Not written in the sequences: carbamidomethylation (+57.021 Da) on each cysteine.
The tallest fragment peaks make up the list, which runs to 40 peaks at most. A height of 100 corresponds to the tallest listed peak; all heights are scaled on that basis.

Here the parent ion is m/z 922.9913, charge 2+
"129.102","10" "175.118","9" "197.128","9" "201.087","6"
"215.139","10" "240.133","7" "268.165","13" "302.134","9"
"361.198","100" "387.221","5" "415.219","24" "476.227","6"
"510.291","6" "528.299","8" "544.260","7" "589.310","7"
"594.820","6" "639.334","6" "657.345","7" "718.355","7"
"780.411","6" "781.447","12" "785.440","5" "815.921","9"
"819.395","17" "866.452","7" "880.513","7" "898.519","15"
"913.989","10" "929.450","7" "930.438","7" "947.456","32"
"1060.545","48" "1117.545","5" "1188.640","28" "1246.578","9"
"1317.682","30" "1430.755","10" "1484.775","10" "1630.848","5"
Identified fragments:
* 175.118 = y1
* 361.198 = y2
* 476.227 = y3
* 589.310 = y4
* 718.355 = y5
* 819.395 = y6
* 947.456 = y7
* 1060.545 = y8
* 1188.640 = y9
* 594.820 = y9++
* 1317.682 = y10
* 1430.755 = y11
* 780.411 = y12++
* 1630.848 = y13
* 815.921 = y13++
* 866.452 = y14++
* 215.139 = b2
* 415.219 = b4
* 528.299 = b5
* 657.345 = b6
* 785.440 = b7
* 898.519 = b8
* 1484.775 = b13
* 929.450 = y7-H2O
* 930.438 = y7-NH3
* 197.128 = b2-H2O
* 268.165 = b3-H2O
* 510.291 = b5-H2O
* 639.334 = b6-H2O
* 880.513 = b8-H2O
* 387.221 = a4
* 913.989 = p-H2O++
* 201.087 = AE internal
* 302.134 = TAE internal
Ranking: {"LTAELEKLQTELDWR": "99%"}
Mods: none; Error: +0.0 ppm; Matched intensity: 91%; Neutral mass: 1843.968 Da

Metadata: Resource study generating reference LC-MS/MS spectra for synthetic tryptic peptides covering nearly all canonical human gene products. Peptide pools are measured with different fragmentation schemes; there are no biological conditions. Sample conditions: run type: standard. Peptides were fragmented with HCD. No biological sample was used; the peptides were synthesised.